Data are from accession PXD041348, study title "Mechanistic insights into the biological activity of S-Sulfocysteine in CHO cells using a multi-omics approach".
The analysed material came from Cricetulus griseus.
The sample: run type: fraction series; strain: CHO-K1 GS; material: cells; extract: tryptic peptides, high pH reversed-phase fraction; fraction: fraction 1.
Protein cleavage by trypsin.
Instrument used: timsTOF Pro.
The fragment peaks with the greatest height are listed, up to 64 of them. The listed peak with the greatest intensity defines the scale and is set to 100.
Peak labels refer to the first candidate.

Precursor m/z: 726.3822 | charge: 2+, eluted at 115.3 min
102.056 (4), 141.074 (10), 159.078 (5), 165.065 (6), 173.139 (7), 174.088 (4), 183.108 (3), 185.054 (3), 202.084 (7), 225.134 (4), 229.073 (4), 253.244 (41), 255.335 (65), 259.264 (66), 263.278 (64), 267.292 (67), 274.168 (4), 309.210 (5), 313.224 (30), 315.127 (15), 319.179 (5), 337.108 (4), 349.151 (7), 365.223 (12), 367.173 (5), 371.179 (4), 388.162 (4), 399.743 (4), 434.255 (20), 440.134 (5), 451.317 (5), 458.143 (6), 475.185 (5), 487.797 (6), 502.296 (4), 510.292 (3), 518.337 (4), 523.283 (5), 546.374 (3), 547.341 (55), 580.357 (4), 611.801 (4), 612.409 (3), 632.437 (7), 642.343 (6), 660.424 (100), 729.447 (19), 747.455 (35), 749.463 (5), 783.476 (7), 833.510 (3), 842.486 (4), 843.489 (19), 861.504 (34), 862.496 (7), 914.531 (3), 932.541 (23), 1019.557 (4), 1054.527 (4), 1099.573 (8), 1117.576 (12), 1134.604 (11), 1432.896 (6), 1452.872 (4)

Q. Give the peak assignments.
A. b1 at 434.255 | b2 at 547.341 | b3 at 660.424 | b4 at 747.455 | b5 at 861.504 | b6 at 932.541 | b7 at 1019.557 | b8 at 1134.604 | b4-H2O at 729.447 | b5-H2O at 843.489 | b6-H2O at 914.531 | b8-NH3 at 1117.576 | a3 at 632.437 | a5 at 833.510 | immonium E at 102.056

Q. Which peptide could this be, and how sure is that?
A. (tmtpro)-ELISNASDALD
Confidence: 99%

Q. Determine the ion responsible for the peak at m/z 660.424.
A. The peak at m/z 660.424 is b3: the first 3 residues (ELI), charge 1+.

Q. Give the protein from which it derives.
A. Endoplasmin (Hsp90b1, G3HQM6), residues 103 to 113; the same sequence is also encoded elsewhere (other genes: 2).

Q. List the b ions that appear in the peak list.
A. b1, b2, b3, b4, b5, b6, b7 and b8.

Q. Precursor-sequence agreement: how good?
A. We calculate m/z 726.3811, so the error is +1.6 ppm.